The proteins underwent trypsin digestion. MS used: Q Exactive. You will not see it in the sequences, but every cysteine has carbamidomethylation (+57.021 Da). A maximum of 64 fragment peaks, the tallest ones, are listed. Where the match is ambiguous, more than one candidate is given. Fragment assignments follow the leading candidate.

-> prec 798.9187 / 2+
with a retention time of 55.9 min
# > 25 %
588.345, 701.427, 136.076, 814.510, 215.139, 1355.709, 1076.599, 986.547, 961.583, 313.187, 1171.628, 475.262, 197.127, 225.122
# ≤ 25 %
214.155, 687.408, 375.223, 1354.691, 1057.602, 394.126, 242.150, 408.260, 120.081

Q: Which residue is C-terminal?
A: R (arginine).

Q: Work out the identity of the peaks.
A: y5 (475.262) | y6 +L (588.345) | y7 +I (701.427) | y8 +L (814.510) | y9 +F (961.583) | y10 +D (1076.599) | y12 +DY (1354.691) | b2-18 (225.122) | a2 (215.139) | int DYD (394.126) | imm. F (120.081) | imm. Y (136.076)

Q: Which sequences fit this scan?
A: ELDYDFLILATGAR
Certainty: firm
Probably co-isolated: QIAINAGLEGGVVVEK (2+, m/z 798.95): b2 (242.150) | b3 (313.187) | y3 (375.223) | y10 (986.547) | y12 (1171.628)